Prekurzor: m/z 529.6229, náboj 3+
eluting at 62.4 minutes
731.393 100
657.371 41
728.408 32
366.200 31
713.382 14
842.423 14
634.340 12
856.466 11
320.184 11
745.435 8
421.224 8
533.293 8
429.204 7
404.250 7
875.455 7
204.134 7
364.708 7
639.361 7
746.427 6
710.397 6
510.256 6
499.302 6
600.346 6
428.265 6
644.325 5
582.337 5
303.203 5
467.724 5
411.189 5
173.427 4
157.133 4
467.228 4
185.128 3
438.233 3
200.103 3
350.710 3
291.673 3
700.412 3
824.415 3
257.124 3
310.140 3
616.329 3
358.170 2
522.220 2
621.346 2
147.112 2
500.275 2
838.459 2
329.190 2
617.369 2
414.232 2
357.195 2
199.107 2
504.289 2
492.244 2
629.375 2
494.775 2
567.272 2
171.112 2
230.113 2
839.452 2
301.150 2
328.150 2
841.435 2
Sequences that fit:
#1 KWLATGAQPTETVGK [fair]
#2 KWIATGAQPTETVGK [speculative]
Mass alone cannot separate the I and L versions.
Neutral mass: 1585.847 Da
Marked peaks (top candidate): 731.393 y7, 657.371 b6, 728.408 b7, 366.200 y7 2+, 713.382 y7-H2O, 842.423 y8-NH3, 634.340 y6, 856.466 b8, 320.184 b6-H2O 2+, 421.224 y8-H2O 2+, 533.293 y5, 404.250 y4, 204.134 y2, 364.708 b7 2+, 639.361 b6-H2O, 710.397 b7-H2O, 499.302 b4, 600.346 b5, 428.265 b3, 582.337 b5-H2O, 303.203 y3, 157.133 int(LA-CO), 185.128 int(LA), 200.103 int(AQ), 291.673 b5-H2O 2+, 700.412 a7, 257.124 int(GAQ), 310.140 int(PTE-H2O), 616.329 y6-H2O, 358.170 int(TGAQ), 147.112 y1, 838.459 b8-H2O, 329.190 b6 2+, 357.195 y7-H2O 2+, 199.107 int(PT), 629.375 a6, 171.112 int(PT-CO), 230.113 int(ATG), 301.150 int(ATGA), 328.150 int(PTE), 841.435 y8-H2O

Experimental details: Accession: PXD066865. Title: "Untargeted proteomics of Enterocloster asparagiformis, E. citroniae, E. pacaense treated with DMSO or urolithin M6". Experimental condition: material: cell lysate; treatment: vehicle (DMSO); time: 4 h. Digestion of the proteins employed trypsin. The mass spectrometer was Orbitrap Fusion.